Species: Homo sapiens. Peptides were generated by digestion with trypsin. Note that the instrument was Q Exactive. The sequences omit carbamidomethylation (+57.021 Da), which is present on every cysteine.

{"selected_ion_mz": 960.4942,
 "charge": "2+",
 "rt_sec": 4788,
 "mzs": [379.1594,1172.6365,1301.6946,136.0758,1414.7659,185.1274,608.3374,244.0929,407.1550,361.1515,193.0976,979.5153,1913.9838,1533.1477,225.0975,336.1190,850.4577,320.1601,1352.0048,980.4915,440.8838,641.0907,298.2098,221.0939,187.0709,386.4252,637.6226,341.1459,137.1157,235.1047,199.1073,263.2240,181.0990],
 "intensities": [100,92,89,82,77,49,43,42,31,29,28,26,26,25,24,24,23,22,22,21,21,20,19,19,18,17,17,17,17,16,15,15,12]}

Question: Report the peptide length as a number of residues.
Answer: The peptide has 16 residues.

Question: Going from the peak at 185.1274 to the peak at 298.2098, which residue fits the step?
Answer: The residue mass of leucine or isoleucine (L/I) is 113.0841, which matches the gap of 113.0824.

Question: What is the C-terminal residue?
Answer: Arginine, i.e. R.

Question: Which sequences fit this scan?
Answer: ADGYVLEGK[+8.0142]ELEFYLR[+10.0083], probability 99%

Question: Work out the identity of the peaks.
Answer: 379.1594: a_4 | 1172.6365: y_9 | 1301.6946: y_10 | 136.0758: Imm-Y | 1414.7659: y_11 | 185.1274: y_1 | 608.3374: y_4 | 244.0929: b_3 | 407.1550: b_4 | 979.5153: y_7 | 336.1190: DGY internal | 850.4577: y_6 | 320.1601: GYV internal | 298.2098: y_2 | 187.0709: b_2

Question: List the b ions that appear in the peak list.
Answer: b2, b3 and b4.

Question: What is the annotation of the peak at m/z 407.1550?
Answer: The ion at m/z 407.1550 is b_4, corresponding to the first 4 residues (ADGY), charge 1+.